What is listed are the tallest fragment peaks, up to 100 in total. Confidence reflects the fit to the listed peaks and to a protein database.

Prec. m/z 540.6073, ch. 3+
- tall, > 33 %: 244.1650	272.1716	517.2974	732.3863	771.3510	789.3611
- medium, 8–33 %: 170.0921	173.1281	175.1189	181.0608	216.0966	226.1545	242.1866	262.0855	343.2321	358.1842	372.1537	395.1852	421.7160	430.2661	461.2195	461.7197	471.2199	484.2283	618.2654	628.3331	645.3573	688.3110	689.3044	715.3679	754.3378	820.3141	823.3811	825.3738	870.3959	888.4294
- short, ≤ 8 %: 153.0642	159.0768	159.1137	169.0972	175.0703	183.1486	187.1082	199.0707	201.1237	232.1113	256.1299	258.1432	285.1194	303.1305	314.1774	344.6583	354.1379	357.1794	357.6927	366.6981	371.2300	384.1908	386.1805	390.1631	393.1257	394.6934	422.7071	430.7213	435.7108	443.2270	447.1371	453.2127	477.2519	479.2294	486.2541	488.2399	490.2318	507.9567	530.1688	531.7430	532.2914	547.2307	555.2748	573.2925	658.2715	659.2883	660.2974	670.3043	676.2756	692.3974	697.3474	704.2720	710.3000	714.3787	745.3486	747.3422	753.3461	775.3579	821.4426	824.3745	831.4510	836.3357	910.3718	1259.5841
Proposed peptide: LKEDSDTVSQSSVPK [0.99]
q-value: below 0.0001
Residues the ladder does not order: L1-K2, P14-K15
Identified fragments:
159.1137: internal-VS-CO
169.0972: internal-VS-H2O
173.1281: internal-TV-CO
175.0703: internal-SS
187.1082: internal-VS
201.1237: internal-TV
216.0966: internal-SQ
226.1545: y2-H2O+
242.1866: b2+
244.1650: y2+
258.1432: internal-KE
285.1194: internal-SQS-H2O
303.1305: internal-SQS
314.1774: y6-H2O++
343.2321: y3+
344.6583: b6++
357.6927: y7-H2O++
358.1842: y7-NH3++
366.6981: y7++
371.2300: b3+
386.1805: b7-H2O++
390.1631: internal-SQSS
395.1852: b7++
430.2661: y4+
435.7108: b8-H2O++
447.1371: internal-EDSD
479.2294: b9-H2O++
486.2541: b4+
488.2399: b9++
517.2974: y5+
555.2748: b5-H2O+
573.2925: b5+
628.3331: y6-NH3+
645.3573: y6+
670.3043: b6-H2O+
688.3110: b6+
714.3787: y7-H2O+
715.3679: y7-NH3+
732.3863: y7+
745.3486: y14-NH3++
771.3510: b7-H2O+
789.3611: b7+
831.4510: y8+
888.4294: b8+
1259.5841: b12-H2O+

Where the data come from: The analysed material came from Cricetulus griseus. The peptides come from proteins digested with trypsin. Instrument used: Orbitrap Eclipse. Fragmentation used: HCD.